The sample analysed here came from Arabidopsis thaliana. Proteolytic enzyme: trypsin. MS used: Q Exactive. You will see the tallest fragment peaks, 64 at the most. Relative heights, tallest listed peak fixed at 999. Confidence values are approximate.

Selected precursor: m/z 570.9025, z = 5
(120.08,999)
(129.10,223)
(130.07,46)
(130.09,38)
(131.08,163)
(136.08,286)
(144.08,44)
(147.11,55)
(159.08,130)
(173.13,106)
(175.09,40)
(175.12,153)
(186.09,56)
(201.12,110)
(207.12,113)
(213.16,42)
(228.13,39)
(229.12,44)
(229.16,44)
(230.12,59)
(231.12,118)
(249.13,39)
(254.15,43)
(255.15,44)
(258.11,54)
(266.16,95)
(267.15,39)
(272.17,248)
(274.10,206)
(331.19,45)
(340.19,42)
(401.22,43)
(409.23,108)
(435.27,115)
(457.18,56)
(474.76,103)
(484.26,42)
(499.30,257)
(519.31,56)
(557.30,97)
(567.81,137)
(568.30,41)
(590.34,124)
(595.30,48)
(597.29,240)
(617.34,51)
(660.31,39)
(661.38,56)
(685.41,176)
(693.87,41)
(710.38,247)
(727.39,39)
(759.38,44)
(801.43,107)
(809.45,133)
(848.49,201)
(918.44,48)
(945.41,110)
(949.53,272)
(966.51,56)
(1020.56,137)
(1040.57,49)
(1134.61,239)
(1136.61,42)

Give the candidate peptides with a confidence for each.
  KHPGVAAASFFTQSSTVNATYIHFLR (confidence 0.99)

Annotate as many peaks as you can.
120.08: F immonium
131.08: internal-AS-CO
136.08: Y immonium
159.08: internal-AS
173.13: internal-TV-CO
175.12: y1
186.09: internal-NA
201.12: internal-TV
228.13: internal-GVA
230.12: internal-TQ
249.13: internal-FT
254.15: internal-PGV
266.16: b2
331.19: b7++
401.22: b9-H2O++
435.27: y3
474.76: b10-H2O++
519.31: b5
557.30: b11++
567.81: y9++
590.34: b6
617.34: y10++
661.38: b7
685.41: y5
801.43: b9-H2O
848.49: y6
949.53: y7
966.51: b10
1020.56: y8
1134.61: y9

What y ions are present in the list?
y1, y3, y5, y6, y7, y8, y9 and y10.

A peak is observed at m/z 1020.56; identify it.
The m/z 1020.56 peak is y8, meaning the last 8 residues (ATYIHFLR), charge 1+.

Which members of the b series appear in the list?
b2, b5, b6, b7, b10 and b11.

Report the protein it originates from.
UDP-glycosyltransferase 74D1 (UGT74D1, Q9SKC5), residues 126 to 151 (other genes whose proteins hold it: 3).